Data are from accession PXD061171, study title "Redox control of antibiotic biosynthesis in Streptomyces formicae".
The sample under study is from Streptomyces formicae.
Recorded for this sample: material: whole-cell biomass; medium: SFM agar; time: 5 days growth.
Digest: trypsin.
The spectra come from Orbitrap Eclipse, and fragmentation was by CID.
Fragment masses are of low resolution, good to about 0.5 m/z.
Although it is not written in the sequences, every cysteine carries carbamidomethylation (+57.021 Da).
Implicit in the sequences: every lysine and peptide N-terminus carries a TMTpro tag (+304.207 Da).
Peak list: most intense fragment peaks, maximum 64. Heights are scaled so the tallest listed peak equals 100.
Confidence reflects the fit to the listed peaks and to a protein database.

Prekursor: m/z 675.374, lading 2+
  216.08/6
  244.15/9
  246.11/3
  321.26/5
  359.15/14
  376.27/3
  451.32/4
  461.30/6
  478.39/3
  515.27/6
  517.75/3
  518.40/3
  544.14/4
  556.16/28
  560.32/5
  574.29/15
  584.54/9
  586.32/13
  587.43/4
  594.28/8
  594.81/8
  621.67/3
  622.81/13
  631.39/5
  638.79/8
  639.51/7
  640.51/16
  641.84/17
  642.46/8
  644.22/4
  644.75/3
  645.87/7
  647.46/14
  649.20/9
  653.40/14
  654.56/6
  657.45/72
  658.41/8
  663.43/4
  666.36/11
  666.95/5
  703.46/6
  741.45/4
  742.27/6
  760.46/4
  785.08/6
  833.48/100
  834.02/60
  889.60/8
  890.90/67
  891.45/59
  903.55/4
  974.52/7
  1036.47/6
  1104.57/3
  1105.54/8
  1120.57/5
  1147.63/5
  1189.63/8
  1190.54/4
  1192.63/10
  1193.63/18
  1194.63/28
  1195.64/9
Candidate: AAAEIENTAR (prob. 90%)
Modifications: only the fixed ones; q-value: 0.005; Source protein: Inosose isomerase (KY5_6930, A0A291QK47); Location: 109-118; Organism: Streptomyces formicae; Stretches of unproven order: N7-T8, A9-R10
Labelled peaks:
  216.08/6 ?
  244.15/9 ?
  246.11/3 y2
  321.26/5 ?
  359.15/14 ?
  376.27/3 b1
  451.32/4 ?
  461.30/6 y4
  478.39/3 ?
  515.27/6 ?
  517.75/3 ?
  518.40/3 b3
  544.14/4 ?
  556.16/28 ?
  560.32/5 ?
  574.29/15 ?
  584.54/9 ?
  586.32/13 ?
  587.43/4 ?
  594.28/8 ?
  594.81/8 ?
  621.67/3 ?
  622.81/13 ?
  631.39/5 ?
  638.79/8 ?
  639.51/7 ?
  640.51/16 ?
  641.84/17 ?
  642.46/8 ?
  644.22/4 ?
  644.75/3 ?
  645.87/7 ?
  647.46/14 b4
  649.20/9 ?
  653.40/14 ?
  654.56/6 ?
  657.45/72 ?
  658.41/8 ?
  663.43/4 ?
  666.36/11 prec-18^2
  666.95/5 ?
  703.46/6 y6
  741.45/4 ?
  742.27/6 ?
  760.46/4 b5
  785.08/6 ?
  833.48/100 ?
  834.02/60 ?
  889.60/8 b6
  890.90/67 ?
  891.45/59 ?
  903.55/4 y8
  974.52/7 y9
  1036.47/6 ?
  1104.57/3 b8
  1105.54/8 ?
  1120.57/5 ?
  1147.63/5 a9
  1189.63/8 ?
  1190.54/4 ?
  1192.63/10 ?
  1193.63/18 ?
  1194.63/28 ?
  1195.64/9 ?